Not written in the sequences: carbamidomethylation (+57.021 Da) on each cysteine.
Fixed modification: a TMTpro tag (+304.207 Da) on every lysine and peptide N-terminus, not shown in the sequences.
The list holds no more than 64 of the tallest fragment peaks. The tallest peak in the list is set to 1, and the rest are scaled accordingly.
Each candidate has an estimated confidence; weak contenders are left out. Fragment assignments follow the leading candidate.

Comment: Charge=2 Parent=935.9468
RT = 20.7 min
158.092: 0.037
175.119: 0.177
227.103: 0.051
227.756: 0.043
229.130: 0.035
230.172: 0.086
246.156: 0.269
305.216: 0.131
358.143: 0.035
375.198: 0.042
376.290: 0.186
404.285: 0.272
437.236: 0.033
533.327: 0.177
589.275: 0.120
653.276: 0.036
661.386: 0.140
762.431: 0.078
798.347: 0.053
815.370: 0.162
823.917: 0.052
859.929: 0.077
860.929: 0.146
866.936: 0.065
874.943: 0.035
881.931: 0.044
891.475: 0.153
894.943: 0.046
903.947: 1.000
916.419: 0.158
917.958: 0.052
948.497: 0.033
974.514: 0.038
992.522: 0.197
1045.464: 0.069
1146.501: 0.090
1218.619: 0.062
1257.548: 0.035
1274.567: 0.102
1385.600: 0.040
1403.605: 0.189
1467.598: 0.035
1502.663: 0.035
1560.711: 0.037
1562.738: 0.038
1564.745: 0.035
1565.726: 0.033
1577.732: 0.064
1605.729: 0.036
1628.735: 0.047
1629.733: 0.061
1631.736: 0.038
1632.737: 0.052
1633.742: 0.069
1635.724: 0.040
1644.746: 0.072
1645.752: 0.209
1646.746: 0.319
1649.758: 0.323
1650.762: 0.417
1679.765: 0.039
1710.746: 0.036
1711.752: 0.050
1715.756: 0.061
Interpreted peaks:
| m/z | ion |
|---|---|
| 158.092 | y1-NH3 |
| 175.119 | y1 |
| 229.130 | y2-NH3 |
| 246.156 | y2 |
| 305.216 | cleaved tag |
| 375.198 | y3 |
| 376.290 | a1 |
| 404.285 | b1 |
| 533.327 | b2 |
| 589.275 | y5-CH4SO |
| 653.276 | y5 |
| 661.386 | b3 |
| 762.431 | b4 |
| 815.370 | y7-CH4SO |
| 891.475 | b5 |
| 903.947 | precursor-CH4SO 2+ |
| 916.419 | y8-CH4SO |
| 974.514 | b6-H2O |
| 992.522 | b6 |
| 1045.464 | y9-CH4SO |
| 1218.619 | b8 |
| 1274.567 | y11-CH4SO |
| 1403.605 | y12-CH4SO |
| 1467.598 | y12 |
Match: VEQTETPEM[+15.9949]MEAR
Match probability: 60%
Could also be: VEQTETPEMM[+15.9949]EAR (confidence 40%)
The peaks do not settle the modification site.
Observed mass: 1869.879 Da

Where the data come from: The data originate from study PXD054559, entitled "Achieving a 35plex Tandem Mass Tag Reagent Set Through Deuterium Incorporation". The biological source of the sample is Homo sapiens. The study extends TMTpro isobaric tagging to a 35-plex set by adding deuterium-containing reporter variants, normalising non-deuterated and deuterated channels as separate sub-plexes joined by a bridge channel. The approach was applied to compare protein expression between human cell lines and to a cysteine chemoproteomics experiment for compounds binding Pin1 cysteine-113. Sample conditions: material: cells. The digesting enzyme was trypsin. Fragmentation: HCD.